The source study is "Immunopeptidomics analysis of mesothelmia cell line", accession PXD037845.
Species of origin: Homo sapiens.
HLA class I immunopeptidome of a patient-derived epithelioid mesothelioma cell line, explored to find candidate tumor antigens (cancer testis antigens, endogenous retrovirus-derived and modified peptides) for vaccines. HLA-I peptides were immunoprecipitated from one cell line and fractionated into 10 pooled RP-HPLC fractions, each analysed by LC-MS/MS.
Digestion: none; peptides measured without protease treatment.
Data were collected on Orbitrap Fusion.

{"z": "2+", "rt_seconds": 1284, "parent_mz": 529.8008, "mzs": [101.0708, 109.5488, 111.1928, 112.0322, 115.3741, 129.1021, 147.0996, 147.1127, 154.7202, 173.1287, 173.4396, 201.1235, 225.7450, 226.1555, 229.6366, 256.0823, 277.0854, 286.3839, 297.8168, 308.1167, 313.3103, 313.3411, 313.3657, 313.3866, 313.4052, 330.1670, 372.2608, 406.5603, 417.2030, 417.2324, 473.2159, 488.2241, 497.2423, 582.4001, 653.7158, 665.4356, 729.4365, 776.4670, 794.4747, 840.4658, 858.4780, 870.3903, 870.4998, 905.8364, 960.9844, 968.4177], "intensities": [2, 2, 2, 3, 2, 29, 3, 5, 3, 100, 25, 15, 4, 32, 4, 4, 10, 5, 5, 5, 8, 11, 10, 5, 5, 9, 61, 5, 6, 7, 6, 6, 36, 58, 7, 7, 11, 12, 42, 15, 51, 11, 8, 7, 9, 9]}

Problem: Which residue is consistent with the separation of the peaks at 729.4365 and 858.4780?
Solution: Observed difference: 129.0415. Matching residue: glutamate (E). Residue mass: 129.0426.

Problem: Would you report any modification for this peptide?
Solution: Yes, it is modified: oxidation on M4.

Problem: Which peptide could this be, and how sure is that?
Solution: TVEM(+15.99)PLPKK
Confidence: confident

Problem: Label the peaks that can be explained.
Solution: y1+ 147.1127; y3+ 372.2608; y5+ 582.4001; y6+ 729.4365; y7+ 858.4780; b2+ 201.1235; b3+ 330.1670; y1-H2O+ 129.1021; y6-CH4SO+ 665.4356; y7-CH4SO+ 794.4747; y7-H2O+ 840.4658; a2+ 173.1287; internal-PK 226.1555; internal-EM(+15.99) 277.0854

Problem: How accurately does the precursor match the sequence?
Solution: Calculated m/z 529.7994 implies an error of +2.7 ppm.

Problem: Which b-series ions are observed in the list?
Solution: b2 and b3.

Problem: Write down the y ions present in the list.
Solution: y1, y3, y5, y6 and y7.

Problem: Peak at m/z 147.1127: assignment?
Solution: Ion: y1+. m/z: 147.1127. Corresponds to the last residue (K), charge 1+.